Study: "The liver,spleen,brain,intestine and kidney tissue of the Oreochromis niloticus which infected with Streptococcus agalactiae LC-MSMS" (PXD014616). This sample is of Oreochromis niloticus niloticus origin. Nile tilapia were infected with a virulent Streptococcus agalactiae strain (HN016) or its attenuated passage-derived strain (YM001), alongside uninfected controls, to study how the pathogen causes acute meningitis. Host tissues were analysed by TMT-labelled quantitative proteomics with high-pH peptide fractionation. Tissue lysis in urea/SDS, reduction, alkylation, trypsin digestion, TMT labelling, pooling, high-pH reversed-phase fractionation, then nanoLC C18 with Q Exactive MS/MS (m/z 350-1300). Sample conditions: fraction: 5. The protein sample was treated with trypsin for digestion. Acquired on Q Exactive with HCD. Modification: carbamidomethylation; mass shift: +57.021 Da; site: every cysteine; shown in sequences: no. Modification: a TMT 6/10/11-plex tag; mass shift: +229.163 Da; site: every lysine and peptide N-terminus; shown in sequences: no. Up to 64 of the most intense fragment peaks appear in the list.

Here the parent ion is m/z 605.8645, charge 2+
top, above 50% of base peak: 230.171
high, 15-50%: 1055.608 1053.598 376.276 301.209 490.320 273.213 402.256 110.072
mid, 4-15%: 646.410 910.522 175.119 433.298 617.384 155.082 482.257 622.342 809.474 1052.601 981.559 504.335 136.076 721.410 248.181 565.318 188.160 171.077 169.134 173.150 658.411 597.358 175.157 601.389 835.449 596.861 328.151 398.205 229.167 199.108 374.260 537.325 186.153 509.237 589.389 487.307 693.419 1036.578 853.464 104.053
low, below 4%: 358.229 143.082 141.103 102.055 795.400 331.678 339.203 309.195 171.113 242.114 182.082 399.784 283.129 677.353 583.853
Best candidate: ATYGVNK [near certain, 99%]
Mods: only the fixed ones
Formula: C49[13C]8H93N11[15N]2O15
Matched intensity: 50%
Backbone bonds with an ion: 6 of 6
From protein: Heterogeneous nuclear ribonucleoprotein U (HNRNPU, I3IY99)
Species: Oreochromis niloticus
Observed mass: 1209.714 Da
Peak labels: y1 376.276; y2 490.320; y3 589.389; y4 646.410; y5 809.474; y6 910.522; b1 301.209; b2 402.256; b3 565.318; b4 622.342; b5 721.410; b6 835.449; a1 273.213; a2 374.260; a3 537.325; a5 693.419; precursor-H2O^2+ 596.861; Y immonium 136.076; intact tag 230.171; precursor-H2O^2+ 13C 597.358